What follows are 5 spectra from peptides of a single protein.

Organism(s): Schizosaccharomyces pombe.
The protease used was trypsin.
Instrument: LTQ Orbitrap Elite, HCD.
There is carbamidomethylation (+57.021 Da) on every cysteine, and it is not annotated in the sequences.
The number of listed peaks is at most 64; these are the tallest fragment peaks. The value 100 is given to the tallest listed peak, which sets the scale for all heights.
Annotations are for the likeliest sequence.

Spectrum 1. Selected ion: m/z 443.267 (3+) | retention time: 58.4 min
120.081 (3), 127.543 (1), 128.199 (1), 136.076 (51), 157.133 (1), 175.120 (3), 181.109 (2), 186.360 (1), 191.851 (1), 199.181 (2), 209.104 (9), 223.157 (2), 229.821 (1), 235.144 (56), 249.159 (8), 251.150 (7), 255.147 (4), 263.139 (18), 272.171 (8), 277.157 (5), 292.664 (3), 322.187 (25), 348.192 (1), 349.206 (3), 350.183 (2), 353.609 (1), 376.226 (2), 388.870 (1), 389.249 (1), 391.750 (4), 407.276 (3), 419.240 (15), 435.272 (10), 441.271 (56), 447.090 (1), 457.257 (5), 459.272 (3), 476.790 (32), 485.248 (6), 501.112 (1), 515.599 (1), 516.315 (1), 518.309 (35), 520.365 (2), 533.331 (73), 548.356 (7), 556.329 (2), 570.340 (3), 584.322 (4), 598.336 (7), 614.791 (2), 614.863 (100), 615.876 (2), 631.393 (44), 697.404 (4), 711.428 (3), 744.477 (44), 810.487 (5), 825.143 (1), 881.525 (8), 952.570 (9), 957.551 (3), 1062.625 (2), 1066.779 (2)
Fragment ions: 614.863 (y10++), 533.331 (y9++), 235.144 (a2), 441.271 (y7++), 136.076 (immonium Y), 631.393 (y5), 744.477 (y6), 518.309 (y4), 476.790 (y8++), 322.187 (internal LAH), 263.139 (b2), 419.240 (y3), 435.272 (internal LAHL), 209.104 (internal AH), 952.570 (y8), 249.159 (internal YL-CO), 272.171 (y2), 251.150 (internal HL), 485.248 (internal YLAH), 810.487 (b7), 277.157 (internal YL), 697.404 (b6), 584.322 (b5), 255.147 (y2-NH3), 292.664 (b5++), 175.120 (y1), 349.206 (b6++), 120.081 (immonium F), 223.157 (internal HL-CO), 376.226 (b3), 181.109 (internal AH-CO), 348.192 (internal YLA)
Proposed peptides:
#1 VYLAHLIVFPR, very high

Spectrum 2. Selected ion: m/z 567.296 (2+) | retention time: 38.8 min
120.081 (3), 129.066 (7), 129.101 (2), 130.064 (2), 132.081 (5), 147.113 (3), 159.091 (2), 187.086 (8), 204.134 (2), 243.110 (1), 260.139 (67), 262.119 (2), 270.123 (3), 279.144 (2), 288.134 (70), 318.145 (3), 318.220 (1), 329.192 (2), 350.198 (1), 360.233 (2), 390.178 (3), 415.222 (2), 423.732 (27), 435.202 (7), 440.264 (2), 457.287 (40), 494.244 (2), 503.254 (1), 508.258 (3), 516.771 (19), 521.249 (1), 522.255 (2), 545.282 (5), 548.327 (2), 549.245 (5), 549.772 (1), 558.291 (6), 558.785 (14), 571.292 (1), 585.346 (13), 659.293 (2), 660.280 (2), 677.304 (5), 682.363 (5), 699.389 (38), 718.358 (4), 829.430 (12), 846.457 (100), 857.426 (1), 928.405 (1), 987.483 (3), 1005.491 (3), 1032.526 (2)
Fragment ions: 846.457 (y7), 288.134 (b2), 260.139 (a2), 457.287 (y4), 699.389 (y6), 423.732 (y7++), 516.771 (y8++), 558.785 (parent-NH3++), 585.346 (y5), 829.430 (y7-NH3), 435.202 (b3), 558.291 (parent-H2O++), 677.304 (b5), 549.245 (b4), 682.363 (y6-NH3), 147.113 (y1), 120.081 (immonium F), 508.258 (y8-NH3++), 270.123 (b2-H2O), 987.483 (b8), 390.178 (internal FNQ), 415.222 (y7-NH3++), 159.091 (immonium W), 660.280 (b5-NH3), 129.101 (y1-H2O), 494.244 (b8++), 1032.526 (y8), 262.119 (internal FN), 440.264 (y4-NH3), 360.233 (y3), 659.293 (b5-H2O), 243.110 (internal NQ), 350.198 (y6++), 521.249 (a4)
Proposed peptides:
#1 TWFNQPGRK, very high

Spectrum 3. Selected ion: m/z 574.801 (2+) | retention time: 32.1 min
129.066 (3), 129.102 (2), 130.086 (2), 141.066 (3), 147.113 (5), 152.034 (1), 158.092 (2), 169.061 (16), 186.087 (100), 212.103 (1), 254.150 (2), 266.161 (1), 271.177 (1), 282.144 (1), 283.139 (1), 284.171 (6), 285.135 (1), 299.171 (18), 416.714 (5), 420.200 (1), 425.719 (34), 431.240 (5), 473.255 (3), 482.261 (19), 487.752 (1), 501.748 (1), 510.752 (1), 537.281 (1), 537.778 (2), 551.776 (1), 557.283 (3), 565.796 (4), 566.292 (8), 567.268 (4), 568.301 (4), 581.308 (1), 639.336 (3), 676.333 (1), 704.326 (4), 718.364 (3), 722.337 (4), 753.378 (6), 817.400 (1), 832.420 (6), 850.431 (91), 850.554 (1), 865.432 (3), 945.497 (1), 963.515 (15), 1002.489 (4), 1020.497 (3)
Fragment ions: 186.087 (b2), 850.431 (y7), 425.719 (y7++), 482.261 (y8++), 299.171 (b3), 169.061 (b2-NH3), 963.515 (y8), 566.292 (parent-NH3++), 284.171 (y2), 753.378 (y6), 147.113 (y1), 431.240 (y3), 567.268 (internal PNAHF), 704.326 (internal PNAHFH), 565.796 (parent-H2O++), 1002.489 (b9), 568.301 (y4), 639.336 (y5), 865.432 (b8), 718.364 (b7), 130.086 (y1-NH3), 537.778 (y9-NH3++), 158.092 (a2), 129.102 (y1-H2O), 501.748 (b9++), 271.177 (a3), 212.103 (internal PN), 420.200 (internal PNAH), 283.139 (internal PNA), 266.161 (y2-H2O), 285.135 (internal HF), 581.308 (b6), 282.144 (b3-NH3)
Proposed peptides:
#1 GQLPNAHFHK, very high

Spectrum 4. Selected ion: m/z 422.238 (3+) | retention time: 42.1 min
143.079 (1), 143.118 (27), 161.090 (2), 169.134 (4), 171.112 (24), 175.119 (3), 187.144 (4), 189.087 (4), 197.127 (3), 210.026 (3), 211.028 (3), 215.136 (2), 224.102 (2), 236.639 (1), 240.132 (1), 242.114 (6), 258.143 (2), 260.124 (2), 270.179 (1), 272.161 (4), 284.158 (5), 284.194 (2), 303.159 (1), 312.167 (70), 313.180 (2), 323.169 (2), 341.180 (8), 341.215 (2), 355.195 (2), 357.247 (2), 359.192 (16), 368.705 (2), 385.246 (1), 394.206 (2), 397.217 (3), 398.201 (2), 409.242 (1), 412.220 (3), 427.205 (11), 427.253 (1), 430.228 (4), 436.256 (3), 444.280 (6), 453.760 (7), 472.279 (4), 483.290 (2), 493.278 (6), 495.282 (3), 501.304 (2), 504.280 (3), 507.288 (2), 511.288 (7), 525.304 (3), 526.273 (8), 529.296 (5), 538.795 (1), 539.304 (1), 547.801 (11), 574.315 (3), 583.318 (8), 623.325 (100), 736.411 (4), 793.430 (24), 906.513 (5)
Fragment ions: 623.325 (y5), 312.167 (y5++), 143.118 (a2), 171.112 (b2), 793.430 (y7), 359.192 (b4), 547.801 (y10++), 427.205 (y3), 526.273 (y4), 583.318 (y11++), 341.180 (b4-H2O), 453.760 (y8++), 511.288 (b6-H2O), 444.280 (a5), 242.114 (internal AST-H2O), 529.296 (b6), 906.513 (y8), 736.411 (y6), 472.279 (b5), 272.161 (internal TIG), 169.134 (internal PV-CO), 187.144 (internal TI-CO), 189.087 (internal ST), 504.280 (y9++), 175.119 (y1), 495.282 (y9-H2O++), 574.315 (y11-H2O++), 197.127 (internal PV), 397.217 (y7++), 284.194 (internal IGI), 368.705 (y6++), 215.136 (internal TI), 501.304 (a6), 161.090 (internal ST-CO), 258.143 (b3), 260.124 (internal AST), 385.246 (internal TIGI), 538.795 (y10-H2O++), 240.132 (b3-H2O), 303.159 (y5-H2O++)
Proposed peptides:
#1 VASTIGIPVDHR, very high

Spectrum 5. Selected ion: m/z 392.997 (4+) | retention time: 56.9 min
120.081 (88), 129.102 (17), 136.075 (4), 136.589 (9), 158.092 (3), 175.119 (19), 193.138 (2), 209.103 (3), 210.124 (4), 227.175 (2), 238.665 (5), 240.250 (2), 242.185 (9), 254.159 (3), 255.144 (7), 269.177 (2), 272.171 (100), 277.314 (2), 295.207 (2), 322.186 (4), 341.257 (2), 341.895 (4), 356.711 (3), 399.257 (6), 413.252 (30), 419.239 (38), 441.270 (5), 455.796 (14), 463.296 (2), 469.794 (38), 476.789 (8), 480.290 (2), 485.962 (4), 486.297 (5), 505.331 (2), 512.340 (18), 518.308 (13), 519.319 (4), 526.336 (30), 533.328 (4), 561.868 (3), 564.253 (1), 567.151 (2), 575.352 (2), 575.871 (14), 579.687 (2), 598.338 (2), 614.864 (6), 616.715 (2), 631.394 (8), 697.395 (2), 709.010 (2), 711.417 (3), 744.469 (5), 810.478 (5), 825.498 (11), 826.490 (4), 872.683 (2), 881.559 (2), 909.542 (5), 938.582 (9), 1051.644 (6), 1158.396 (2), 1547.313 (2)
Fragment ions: 272.171 (y2), 120.081 (immonium F), 419.239 (y3), 469.794 (b8++), 413.252 (b7++), 526.336 (b9++), 175.119 (y1), 575.871 (b10++), 518.308 (y4), 825.498 (b7), 938.582 (b8), 136.589 (y2++), 242.185 (b2), 631.394 (y5), 476.789 (y8++), 255.144 (y2-NH3), 614.864 (y10++), 744.469 (y6), 486.297 (y12+++ iso1), 441.270 (y7++), 533.328 (y9++), 322.186 (internal LAH), 485.962 (y12+++), 136.075 (immonium Y), 210.124 (y3++), 254.159 (y2-H2O), 209.103 (internal AH), 158.092 (y1-NH3), 341.257 (b3), 227.175 (internal LI)
Proposed peptides:
#1 IKVYLAHLIVFPR, very high

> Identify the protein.
Large ribosomal subunit protein eL13 (rpl13, O74175).

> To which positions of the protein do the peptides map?
GQLPNAHFHK (7-16), TWFNQPGRK (24-32), VASTIGIPVDHR (89-100), IKVYLAHLIVFPR (116-128), VYLAHLIVFPR (118-128).

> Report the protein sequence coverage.
A total of 44 of 208 residues (21%).